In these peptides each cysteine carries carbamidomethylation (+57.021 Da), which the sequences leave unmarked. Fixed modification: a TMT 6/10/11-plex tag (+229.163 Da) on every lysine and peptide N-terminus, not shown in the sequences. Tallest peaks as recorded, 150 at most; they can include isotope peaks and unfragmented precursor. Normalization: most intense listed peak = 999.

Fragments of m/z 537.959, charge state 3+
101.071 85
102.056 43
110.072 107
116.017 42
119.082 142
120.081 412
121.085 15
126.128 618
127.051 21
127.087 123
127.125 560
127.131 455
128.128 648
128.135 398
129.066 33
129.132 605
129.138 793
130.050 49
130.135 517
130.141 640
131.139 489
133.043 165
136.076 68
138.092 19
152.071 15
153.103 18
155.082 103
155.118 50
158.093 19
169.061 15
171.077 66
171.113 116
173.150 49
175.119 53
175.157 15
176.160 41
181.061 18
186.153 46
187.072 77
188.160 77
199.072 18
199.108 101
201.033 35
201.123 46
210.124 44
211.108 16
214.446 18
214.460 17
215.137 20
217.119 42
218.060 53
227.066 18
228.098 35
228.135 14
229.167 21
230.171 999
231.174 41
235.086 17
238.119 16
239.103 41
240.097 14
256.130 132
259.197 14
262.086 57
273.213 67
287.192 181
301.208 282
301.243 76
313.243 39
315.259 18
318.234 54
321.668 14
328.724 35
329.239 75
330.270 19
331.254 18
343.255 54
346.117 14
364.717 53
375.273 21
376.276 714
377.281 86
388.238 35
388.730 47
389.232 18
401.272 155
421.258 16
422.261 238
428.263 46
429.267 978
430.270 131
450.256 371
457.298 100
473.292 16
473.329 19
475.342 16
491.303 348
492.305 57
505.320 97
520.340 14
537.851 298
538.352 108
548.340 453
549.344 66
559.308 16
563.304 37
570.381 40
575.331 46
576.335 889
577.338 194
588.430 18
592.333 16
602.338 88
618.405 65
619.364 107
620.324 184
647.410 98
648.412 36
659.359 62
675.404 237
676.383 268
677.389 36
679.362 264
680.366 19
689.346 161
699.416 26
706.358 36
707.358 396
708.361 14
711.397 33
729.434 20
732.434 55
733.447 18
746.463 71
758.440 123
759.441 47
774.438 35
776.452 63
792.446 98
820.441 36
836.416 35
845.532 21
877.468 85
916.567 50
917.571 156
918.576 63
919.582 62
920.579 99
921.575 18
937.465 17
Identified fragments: 101.071: imm(Q); 120.081: imm(F); 121.085: imm(F) 13C; 126.128: reporter ion; 127.125: reporter ion; 127.131: reporter ion; 128.128: reporter ion; 128.135: reporter ion; 129.132: reporter ion; 129.138: reporter ion; 130.135: reporter ion; 130.141: reporter ion; 131.139: reporter ion; 133.043: imm(C(cam)); 201.123: int. VT; 218.060: int. CG; 230.171: whole tag; 231.174: whole tag 13C; 262.086: int. TC; 273.213: a_1; 301.208: b_1; 346.117: int. CGQ; 376.276: y_1; 377.281: y_1 13C; 401.272: a_2; 429.267: b_2; 430.270: b_2 13C; 473.292: y_2-H2O; 491.303: y_2; 492.305: y_2 13C; 548.340: a_3; 549.344: a_3 13C; 559.308: b_3-NH3; 576.335: b_3; 577.338: b_3 13C; 602.338: y_3-NH3; 619.364: y_3; 647.410: a_4; 648.412: a_4 13C; 659.359: y_4-NH3; 675.404: b_4; 676.383: y_4; 677.389: y_4 13C; 758.440: b_5-H2O; 759.441: b_5-H2O 13C; 776.452: b_5; 836.416: y_5; 937.465: y_6
Putative peptide: AQFVTCGQDK
Est. probability: 99%
Competing matches: none found
Mods: only the fixed ones
Formula: C64[13C]8H116N16[15N]2O21S
Calculated mass: 1610.8492 Da
Share of listed intensity explained: 68%
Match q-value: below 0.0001
Protein match: Echinoderm microtubule-associated protein-like 2 (Eml2, Q7TNG5)
Residues: 390-399
Taxon: Mus musculus
Precursor neutral mass: 1610.855 Da
Order not shown by the fragments: none

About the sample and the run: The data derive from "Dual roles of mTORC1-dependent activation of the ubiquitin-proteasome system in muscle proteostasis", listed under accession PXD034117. Species sampled: Mus musculus. Conditions of this sample: material: skeletal muscle. Protease for the digest: trypsin. Data acquired on Q Exactive HF.